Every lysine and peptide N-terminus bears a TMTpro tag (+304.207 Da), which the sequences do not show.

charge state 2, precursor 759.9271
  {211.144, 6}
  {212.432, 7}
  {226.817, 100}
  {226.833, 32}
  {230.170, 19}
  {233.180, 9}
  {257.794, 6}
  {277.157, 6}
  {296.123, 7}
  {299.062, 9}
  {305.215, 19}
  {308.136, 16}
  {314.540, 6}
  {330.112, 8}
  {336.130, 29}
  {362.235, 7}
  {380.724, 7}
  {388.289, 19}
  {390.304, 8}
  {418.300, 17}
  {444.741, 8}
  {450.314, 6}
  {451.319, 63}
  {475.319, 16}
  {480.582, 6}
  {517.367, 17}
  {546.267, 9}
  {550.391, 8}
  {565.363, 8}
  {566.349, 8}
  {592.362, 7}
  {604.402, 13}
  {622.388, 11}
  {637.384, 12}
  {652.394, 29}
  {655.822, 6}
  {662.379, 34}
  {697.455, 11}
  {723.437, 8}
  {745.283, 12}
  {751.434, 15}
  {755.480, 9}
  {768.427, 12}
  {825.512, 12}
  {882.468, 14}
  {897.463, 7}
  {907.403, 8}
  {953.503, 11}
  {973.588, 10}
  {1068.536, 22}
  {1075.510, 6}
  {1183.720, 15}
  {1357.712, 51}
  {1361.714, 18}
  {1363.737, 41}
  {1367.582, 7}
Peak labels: 451.319 -> y1, 566.349 -> y2, 637.384 -> y3, 768.427 -> y4, 897.463 -> y5, 362.235 -> b1, 475.319 -> b2, 622.388 -> b3, 751.434 -> b4, 882.468 -> b5, 953.503 -> b6, 1068.536 -> b7, 723.437 -> a4, 305.215 -> whole tag
Candidates, best first:
- GLFEMADK 99%
Mods: only the fixed ones
Chemical formula: C56[13C]14H113N11[15N]4O19S
Intensity explained: 25%
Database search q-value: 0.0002
Source protein: Nitrogen fixation specific regulatory protein NifA (nifA, Q6MRD2)
Precursor neutral mass: 1517.840 Da
Order taken from the database: none

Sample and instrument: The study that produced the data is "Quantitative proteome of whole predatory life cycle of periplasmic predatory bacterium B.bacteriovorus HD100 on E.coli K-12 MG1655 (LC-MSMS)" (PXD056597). The sample analysed here came from Bdellovibrio bacteriovorus HD100. The sample: strain: HD100 and K-12 MG1655; material: cell pellet; genotype: wild type; medium: Ca/HEPES buffer. Digest: trypsin. Data acquired on Orbitrap Fusion Lumos.